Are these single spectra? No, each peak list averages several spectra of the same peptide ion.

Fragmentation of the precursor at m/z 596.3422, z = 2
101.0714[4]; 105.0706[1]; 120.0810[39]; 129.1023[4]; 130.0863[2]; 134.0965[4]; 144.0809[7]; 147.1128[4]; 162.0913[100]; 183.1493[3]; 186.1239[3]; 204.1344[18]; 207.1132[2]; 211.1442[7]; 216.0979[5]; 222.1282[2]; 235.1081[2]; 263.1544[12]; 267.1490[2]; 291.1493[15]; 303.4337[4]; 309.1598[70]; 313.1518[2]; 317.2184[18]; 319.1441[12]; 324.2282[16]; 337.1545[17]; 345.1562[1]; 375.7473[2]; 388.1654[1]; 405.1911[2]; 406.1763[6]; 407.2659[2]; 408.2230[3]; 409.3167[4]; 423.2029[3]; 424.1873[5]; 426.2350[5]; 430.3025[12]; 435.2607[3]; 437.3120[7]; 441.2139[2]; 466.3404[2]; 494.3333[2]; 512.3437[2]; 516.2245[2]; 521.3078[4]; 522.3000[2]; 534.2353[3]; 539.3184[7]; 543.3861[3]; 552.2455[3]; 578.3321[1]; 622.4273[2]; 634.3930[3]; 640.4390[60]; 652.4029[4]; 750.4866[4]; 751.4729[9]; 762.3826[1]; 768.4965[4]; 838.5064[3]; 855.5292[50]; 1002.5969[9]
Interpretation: (ac)-FFSQPLLLGK
Reliability: firm
Other contenders: none found
Mods: acetylation on the N-terminus
Elemental formula: C59H90N12O14
Monoisotopic mass: 1190.6699 Da
Share of listed intensity explained: 83%
Order not fixed by the main ion series: none
Fragment matches:
| m/z | ion |
|---|---|
| 101.0714 | imm Q |
| 120.0810 | imm F |
| 129.1023 | y1-H2O |
| 130.0863 | y1-NH3 |
| 147.1128 | y1 |
| 162.0913 | a1 |
| 183.1493 | internal-PL-CO |
| 186.1239 | y2-H2O |
| 204.1344 | y2 |
| 207.1132 | internal-FS-CO |
| 211.1442 | internal-PL |
| 216.0979 | internal-SQ |
| 235.1081 | internal-FS |
| 309.1598 | a2 |
| 313.1518 | internal-SQP |
| 317.2184 | y3 |
| 319.1441 | b2-H2O |
| 324.2282 | internal-PLL |
| 337.1545 | b2 |
| 406.1763 | b3-H2O |
| 424.1873 | b3 |
| 426.2350 | internal-SQPL |
| 430.3025 | y4 |
| 437.3120 | internal-PLLL |
| 494.3333 | internal-PLLLG |
| 534.2353 | b4-H2O |
| 543.3861 | y5 |
| 552.2455 | b4 |
| 640.4390 | y6 |
| 751.4729 | y7-NH3 |
| 762.3826 | b6 |
| 768.4965 | y7 |
| 838.5064 | y8-NH3 |
| 855.5292 | y8 |
| 1002.5969 | y9 |

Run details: The sample was taken from Escherichia coli. Acquired with HCD fragmentation.